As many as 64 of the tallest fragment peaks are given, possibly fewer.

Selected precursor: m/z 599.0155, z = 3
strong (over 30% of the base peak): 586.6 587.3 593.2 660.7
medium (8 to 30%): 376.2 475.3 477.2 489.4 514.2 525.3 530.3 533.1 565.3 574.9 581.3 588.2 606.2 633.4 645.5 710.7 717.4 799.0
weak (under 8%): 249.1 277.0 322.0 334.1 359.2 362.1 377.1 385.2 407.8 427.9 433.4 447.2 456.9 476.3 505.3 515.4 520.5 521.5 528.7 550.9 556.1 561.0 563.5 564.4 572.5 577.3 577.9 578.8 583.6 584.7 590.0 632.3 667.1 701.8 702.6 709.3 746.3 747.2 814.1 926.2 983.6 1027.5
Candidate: TPYLGDVAIVVHPGK[+229.1629]
Certainty: firm
Modifications: a TMT 6/10/11-plex tag on K15 | Chemical formula: C81[13C]4H136N19[15N]O22 | Calculated mass: 1794.0243 Da | Explained intensity: 60% | Backbone bonds with an ion: 8 of 14 | Protein: Dihydropyrimidinase-related protein 5 (Dpysl5, Q9EQF6) | Protein's organism: Mus musculus | Measured neutral mass: 1794.025 Da
Peak assignments: {"362.1": "b3", "376.2": "y1", "377.1": "y1 isotope", "475.3": "b4", "476.3": "b4 isotope", "514.2": "b5-H2O", "525.3": "y8++", "530.3": "y3", "533.1": "y13+++", "565.3": "b11++ or y14+++", "574.9": "y9++", "593.2": "precursor-H2O+++", "632.3": "y10++", "633.4": "b12++", "660.7": "y11++", "710.7": "b14++", "717.4": "y12++", "746.3": "b7", "799.0": "y13++"}

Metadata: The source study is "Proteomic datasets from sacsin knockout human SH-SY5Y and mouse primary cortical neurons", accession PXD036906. Organism of origin: Mus musculus. Digest: trypsin. For these spectra the fragmentation method was CID. Fragments were measured at unit resolution, so match them within 0.5 m/z.